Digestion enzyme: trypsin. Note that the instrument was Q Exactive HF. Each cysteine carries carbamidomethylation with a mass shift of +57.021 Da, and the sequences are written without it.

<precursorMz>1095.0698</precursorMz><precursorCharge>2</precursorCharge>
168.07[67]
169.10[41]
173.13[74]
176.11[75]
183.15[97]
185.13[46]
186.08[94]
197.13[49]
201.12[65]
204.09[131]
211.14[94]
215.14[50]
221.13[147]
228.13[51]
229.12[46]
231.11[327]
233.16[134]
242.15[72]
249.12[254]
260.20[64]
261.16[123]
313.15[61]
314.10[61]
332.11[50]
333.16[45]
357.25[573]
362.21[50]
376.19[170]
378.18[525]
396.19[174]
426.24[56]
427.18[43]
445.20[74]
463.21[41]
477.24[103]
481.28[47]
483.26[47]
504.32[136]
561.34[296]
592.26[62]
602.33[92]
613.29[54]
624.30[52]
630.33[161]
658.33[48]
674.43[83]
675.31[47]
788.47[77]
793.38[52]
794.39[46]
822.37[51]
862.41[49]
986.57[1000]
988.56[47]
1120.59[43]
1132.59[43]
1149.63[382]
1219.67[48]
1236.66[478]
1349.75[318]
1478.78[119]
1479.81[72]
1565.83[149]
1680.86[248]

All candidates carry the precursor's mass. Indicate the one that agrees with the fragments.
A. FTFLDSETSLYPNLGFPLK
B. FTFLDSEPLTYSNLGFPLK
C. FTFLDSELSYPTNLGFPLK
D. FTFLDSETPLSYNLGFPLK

(C)

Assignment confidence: 99%
What each peak is:
y9	986.57
y3	357.25
b3-H2O	378.18
y11	1236.66
y10	1149.63
b2-H2O	231.11
y12	1349.75
y5	561.34
b2	249.12
y15	1680.86
b3	396.19
internal FLD	376.19
internal PTNLGF	630.33
y14	1565.83
a2	221.13
y4	504.32
internal FL-CO	233.16
internal FL	261.16
y13	1478.78
internal TFLD	477.24
internal PL-CO	183.15
internal PL	211.14
y6	674.43
y7	788.47
internal LS-CO	173.13
internal LS	201.12
y2	260.20
internal DSE-H2O	314.10
internal PTN	313.15
internal PTNL	426.24
b5	624.30
b7-H2O	822.37
internal NL	228.13
internal DSE	332.11
internal TFL	362.21
internal PTNLG	483.26
internal LD	229.12